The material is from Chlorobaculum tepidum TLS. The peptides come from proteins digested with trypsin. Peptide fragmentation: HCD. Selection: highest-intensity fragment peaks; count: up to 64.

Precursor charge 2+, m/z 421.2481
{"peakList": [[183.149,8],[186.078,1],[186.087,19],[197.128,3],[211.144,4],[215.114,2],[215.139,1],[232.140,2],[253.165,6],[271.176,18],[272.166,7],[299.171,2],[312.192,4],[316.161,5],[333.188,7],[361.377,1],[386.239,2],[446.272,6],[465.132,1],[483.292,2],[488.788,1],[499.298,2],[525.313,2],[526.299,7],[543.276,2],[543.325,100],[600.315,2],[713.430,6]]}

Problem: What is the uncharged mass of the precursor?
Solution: The neutral mass is 840.482 Da, from (m/z − 1.00728) × 2.

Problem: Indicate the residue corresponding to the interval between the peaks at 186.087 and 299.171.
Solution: The gap amounts to 113.084; the matching residue is leucine or isoleucine (L/I) at residue mass 113.084.

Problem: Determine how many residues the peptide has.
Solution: Length: 9 residues.

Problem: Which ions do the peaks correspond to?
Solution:
y2 +GR: 232.140
y3 +T: 333.188
y4 +L: 446.272
y5 +P: 543.325
y5 2+: 272.166
y7 +GI: 713.430
b3 +GAG: 186.087
b4 +I: 299.171
y2-NH3: 215.114
y3-NH3: 316.161
y5-H2O: 525.313
y5-NH3: 526.299
a4: 271.176
internal IP-CO: 183.149
internal LT-H2O: 197.128
internal IP: 211.144
internal LT: 215.139
internal PLT: 312.192

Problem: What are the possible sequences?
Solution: GAGIPLTGR
Probability correct: 0.99
Could also be: none in contention

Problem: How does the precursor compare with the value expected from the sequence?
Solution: Taking 421.2482 as the calculated m/z, the error equals -0.1 ppm.

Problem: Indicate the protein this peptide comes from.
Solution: Fumarate hydratase class I (fumA, Q8KE57), residues 301 to 309.